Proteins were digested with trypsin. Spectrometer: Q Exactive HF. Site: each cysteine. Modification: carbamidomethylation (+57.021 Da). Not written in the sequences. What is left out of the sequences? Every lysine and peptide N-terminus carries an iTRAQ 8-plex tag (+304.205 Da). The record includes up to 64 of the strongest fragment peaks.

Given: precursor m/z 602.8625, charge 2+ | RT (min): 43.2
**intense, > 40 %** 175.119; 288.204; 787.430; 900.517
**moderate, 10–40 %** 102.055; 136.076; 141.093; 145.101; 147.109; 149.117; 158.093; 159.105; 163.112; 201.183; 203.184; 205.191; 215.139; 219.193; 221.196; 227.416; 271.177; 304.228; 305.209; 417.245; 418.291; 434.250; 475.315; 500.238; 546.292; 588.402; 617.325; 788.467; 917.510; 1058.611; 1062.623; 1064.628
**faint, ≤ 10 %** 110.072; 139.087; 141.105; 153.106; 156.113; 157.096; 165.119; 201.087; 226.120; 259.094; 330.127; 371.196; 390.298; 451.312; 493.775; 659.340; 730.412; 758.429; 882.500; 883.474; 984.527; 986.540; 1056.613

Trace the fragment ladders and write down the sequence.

The precursor has m/z 602.8625 and charge 2+, which gives a neutral mass of 1203.710 Da.

y ladder, starting at 19.018 for water plus a proton, read from the C-terminus:
y1 175.119: +156.101 = R
y2 288.204: +113.085 = L/I
y3 417.245: +129.041 = E
y4 546.292: +129.047 = E
y5 617.325: +71.033 = A
y6 730.412: +113.087 = L/I
y7 787.430: +57.018 = G
From the last y ion to the whole peptide (MH+): 417.29 = L/I with the terminal +304.21

Stepping through the b ions from the N-terminus, beginning from a proton (1.007):
b1 418.291: +417.284 = L/I with the terminal +304.21
b2 475.315: +57.024 = G
b3 588.402: +113.087 = L/I
b5 788.467: +200.065 = a gap that could be A + E
b6 917.510: +129.043 = E
Difference between MH+ less water and the last b ion: 269.20 = a gap that could be L/I + R

This spectrum was matched to IGLAEEIR, which has a computed mass of 1203.713 Da. These steps cannot tell L from I.

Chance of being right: 0.99
Annotation: 175.12 y1; 288.20 y2; 417.25 y3; 546.29 y4; 617.33 y5; 730.41 y6; 787.43 y7; 418.29 b1; 475.32 b2; 588.40 b3; 788.47 b5; 917.51 b6; 158.09 y1-NH3; 271.18 y2-NH3; 390.30 a1; 330.13 internal AEE; 102.06 E immonium